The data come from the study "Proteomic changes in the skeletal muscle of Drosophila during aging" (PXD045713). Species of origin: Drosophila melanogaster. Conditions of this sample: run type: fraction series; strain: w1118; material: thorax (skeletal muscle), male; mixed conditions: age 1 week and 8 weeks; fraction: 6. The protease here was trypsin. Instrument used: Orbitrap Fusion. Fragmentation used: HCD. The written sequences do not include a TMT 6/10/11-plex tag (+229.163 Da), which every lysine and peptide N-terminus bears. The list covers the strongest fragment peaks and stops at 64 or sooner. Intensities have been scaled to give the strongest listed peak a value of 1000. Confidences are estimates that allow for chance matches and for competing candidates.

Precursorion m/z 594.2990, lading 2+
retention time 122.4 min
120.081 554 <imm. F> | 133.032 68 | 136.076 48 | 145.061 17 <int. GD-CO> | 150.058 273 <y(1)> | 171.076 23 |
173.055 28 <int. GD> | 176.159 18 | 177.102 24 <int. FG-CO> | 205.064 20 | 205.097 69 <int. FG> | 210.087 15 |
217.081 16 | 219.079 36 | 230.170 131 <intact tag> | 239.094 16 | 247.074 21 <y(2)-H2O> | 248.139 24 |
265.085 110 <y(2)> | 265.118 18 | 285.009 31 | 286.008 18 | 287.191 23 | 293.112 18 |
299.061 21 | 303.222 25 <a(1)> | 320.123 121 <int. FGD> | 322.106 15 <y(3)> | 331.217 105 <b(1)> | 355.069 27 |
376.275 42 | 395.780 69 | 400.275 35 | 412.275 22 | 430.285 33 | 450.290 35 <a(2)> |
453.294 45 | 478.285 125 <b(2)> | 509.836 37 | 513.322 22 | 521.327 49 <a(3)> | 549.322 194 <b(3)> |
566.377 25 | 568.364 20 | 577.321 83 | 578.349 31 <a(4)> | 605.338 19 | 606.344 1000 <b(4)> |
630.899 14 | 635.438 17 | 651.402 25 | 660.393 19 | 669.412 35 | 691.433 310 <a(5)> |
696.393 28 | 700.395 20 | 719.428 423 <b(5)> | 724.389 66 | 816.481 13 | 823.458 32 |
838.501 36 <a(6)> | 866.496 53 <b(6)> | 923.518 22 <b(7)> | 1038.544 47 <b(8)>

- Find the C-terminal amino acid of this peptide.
  Methionine, M.

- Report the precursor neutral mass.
  The value is 1186.583 Da, the product of (m/z − 1.00728) and 2.

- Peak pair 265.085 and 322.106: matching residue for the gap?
  Observed 57.021, residue mass 57.021, matched to glycine (G).

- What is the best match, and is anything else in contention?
  TFAGIFGDM - good, 90%

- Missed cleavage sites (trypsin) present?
  Missed cleavages: none.